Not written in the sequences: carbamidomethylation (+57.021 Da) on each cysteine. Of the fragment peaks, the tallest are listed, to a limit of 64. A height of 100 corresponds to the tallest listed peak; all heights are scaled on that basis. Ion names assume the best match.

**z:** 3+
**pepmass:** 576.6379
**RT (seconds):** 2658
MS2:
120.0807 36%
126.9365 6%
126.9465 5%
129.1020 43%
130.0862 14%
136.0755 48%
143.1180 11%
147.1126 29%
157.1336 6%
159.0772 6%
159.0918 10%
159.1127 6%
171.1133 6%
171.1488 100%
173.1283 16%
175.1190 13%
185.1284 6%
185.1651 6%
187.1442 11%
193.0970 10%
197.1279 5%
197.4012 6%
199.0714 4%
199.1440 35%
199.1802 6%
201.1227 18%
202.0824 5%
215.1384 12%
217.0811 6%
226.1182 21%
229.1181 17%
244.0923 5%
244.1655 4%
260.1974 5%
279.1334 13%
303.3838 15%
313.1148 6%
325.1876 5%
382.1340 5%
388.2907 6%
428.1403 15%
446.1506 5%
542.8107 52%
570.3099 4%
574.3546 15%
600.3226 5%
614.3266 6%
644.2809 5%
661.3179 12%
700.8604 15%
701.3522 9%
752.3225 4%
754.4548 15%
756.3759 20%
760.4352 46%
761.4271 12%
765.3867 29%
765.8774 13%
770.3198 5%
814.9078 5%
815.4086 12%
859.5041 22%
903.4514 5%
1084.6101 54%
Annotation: 147.1126 is y1 +K; 260.1974 is y2 +I; 388.2907 is y3 +K; 574.3546 is y5 +AD; 760.4352 is y6 +W; 859.5041 is y7 +V; 1084.6101 is y9 +PQ; 542.8107 is y9++; 600.3226 is y10++ +D; 700.8604 is y12++ +SN; 765.3867 is y13++ +E; 814.9078 is y14++ +V; 199.1440 is b2 +VV; 644.2809 is b6; 129.1020 is y1-H2O; 130.0862 is y1-NH3; 756.3759 is y13-H2O++; 171.1488 is a2; 199.0714 is int(ES-H2O); 201.1227 is int(VE-CO); 202.0824 is int(SN); 217.0811 is int(ES); 226.1182 is int(PQ); 229.1181 is int(VE); 325.1876 is int(PQV); 446.1506 is int(ESND); 159.0918 is imm. W
Proposed sequence: VVESNDPQVWADKIK
Conf.: confident, 99%
Other possibilities: n/a
Modified residues: none
Molecular formula: C77H122N20O25
Mass error: +1.7 ppm
Explained intensity: 61%
Precursor neutral mass: 1726.892 Da
Specificity: one end was not made by the enzyme

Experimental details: The protease used was trypsin. Spectra were acquired by HCD fragmentation.